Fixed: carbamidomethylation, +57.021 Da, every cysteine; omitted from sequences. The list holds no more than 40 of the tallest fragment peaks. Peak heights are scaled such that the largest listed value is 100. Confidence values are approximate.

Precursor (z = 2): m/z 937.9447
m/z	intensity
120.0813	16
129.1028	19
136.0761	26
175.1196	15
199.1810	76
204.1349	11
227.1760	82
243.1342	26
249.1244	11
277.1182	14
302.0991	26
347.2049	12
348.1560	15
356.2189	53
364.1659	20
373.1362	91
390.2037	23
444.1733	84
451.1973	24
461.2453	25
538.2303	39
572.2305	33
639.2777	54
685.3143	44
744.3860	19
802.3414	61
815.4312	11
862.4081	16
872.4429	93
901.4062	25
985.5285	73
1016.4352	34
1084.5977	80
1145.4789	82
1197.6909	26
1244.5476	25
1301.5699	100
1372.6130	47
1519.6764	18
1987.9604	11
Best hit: ILEFAGVEDVYTSSCGK
ID confidence: 0.99
PTMs: only the fixed ones
Calculated monoisotopic mass: 1873.8768 Da
Error: -1.0 ppm
Intensity explained: 58%
Cleavages seen: 14 of 16
Taxon: Trypanosoma brucei
Neutral mass: 1873.875 Da
Order not fixed by the main ion series: G16-K17
Peak assignments: 120.0813 imm. F; 129.1028 y1-18; 136.0761 imm. Y; 199.1810 a2; 204.1349 y2; 227.1760 b2; 243.1342 internal-LE; 249.1244 internal-EF-28; 277.1182 internal-EF; 348.1560 internal-EFA; 356.2189 b3; 364.1659 y3; 390.2037 internal-LEF; 451.1973 y4; 538.2303 y5; 639.2777 y6; 802.3414 y7; 901.4062 y8; 1016.4352 y9; 1145.4789 y10; 1244.5476 y11; 1301.5699 y12; 1372.6130 y13; 1519.6764 y14

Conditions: This sample is of Trypanosoma brucei origin. Peptides were produced with trypsin as the protease. The instrument was Q Exactive. These are deconvoluted peaks, so an ion of higher charge, the precursor included, can appear at its 1+ m/z.